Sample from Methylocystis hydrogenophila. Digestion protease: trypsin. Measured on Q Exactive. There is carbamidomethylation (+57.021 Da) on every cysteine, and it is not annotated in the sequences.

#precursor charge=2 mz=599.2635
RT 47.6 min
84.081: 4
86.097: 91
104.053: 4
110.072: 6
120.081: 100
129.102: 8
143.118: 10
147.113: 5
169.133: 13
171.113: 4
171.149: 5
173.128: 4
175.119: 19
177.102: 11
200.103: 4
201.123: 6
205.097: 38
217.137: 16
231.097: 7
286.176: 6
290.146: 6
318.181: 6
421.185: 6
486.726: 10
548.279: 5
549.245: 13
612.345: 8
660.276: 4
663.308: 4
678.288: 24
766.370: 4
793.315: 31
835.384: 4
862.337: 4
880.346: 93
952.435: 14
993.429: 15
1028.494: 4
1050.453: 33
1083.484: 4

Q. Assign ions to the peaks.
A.
- 175.12: y1
- 290.15: y2
- 421.19: y3
- 549.25: y4
- 678.29: y5
- 793.32: y6
- 880.35: y7
- 993.43: y8
- 1050.45: y9
- 205.10: b2
- 318.18: b3
- 660.28: y5-H2O
- 862.34: y7-H2O
- 177.10: a2
- 143.12: int. GL-CO
- 171.11: int. GL
- 173.13: int. LS-CO
- 201.12: int. LS
- 86.10: imm(L/I)
- 104.05: imm(M)
- 120.08: imm(F)

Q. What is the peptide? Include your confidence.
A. FGLSDEQMDR (99%)

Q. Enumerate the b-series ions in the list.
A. b2 and b3.